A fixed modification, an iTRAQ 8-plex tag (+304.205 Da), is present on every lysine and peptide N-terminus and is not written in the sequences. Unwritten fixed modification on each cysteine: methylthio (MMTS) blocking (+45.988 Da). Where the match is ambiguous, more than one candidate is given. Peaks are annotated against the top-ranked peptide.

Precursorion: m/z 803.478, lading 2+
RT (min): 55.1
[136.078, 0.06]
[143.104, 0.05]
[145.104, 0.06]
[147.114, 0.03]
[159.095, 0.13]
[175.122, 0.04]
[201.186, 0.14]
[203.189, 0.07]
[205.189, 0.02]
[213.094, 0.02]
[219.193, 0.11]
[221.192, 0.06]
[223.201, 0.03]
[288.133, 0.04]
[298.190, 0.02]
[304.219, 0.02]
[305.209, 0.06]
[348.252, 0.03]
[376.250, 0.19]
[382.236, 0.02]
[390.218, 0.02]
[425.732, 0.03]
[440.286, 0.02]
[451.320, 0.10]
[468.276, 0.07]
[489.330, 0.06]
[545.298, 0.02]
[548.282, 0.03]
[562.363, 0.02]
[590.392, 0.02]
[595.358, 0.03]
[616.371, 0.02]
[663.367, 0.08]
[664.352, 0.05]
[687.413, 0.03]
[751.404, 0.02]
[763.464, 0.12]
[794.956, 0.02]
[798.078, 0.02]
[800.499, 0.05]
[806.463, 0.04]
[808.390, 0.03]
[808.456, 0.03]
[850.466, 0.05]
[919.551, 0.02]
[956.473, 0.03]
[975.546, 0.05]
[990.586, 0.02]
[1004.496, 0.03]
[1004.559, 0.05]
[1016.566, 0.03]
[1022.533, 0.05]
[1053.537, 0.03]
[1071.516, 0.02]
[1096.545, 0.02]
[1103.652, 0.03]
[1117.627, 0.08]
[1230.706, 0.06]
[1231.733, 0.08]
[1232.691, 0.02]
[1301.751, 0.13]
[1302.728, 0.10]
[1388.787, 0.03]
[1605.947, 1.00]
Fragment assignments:
175.122: y1
616.371: y5
687.413: y6
800.499: y7
1016.566: y9
1117.627: y10
1230.706: y11
376.250: b1
489.330: b2
590.392: b3
806.463: b5
919.551: b6
990.586: b7
1103.652: b8
348.252: a1
794.956: p-NH3++
1605.947: p
Proposed sequence: ALTSEIALLQSR
Confidence in the match: almost certain, 99%
Not ruled out: -
PTMs: only the fixed ones | Formula: C63[13C]7H124N19[15N]O22 | Matched intensity: 43% | Cleavages seen: 8 of 11 | Protein: Dolichyl-diphosphooligosaccharide--protein glycosyltransferase subunit 1 (RPN1, P04843) | Taxon: Homo sapiens | Neutral mass: 1604.941 Da

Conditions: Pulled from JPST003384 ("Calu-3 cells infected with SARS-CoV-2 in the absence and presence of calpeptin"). The sample was obtained from Homo sapiens. Sample conditions: strain: Calu-3; material: cells. The proteins underwent trypsin digestion. MS/MS acquired on TripleTOF 5600.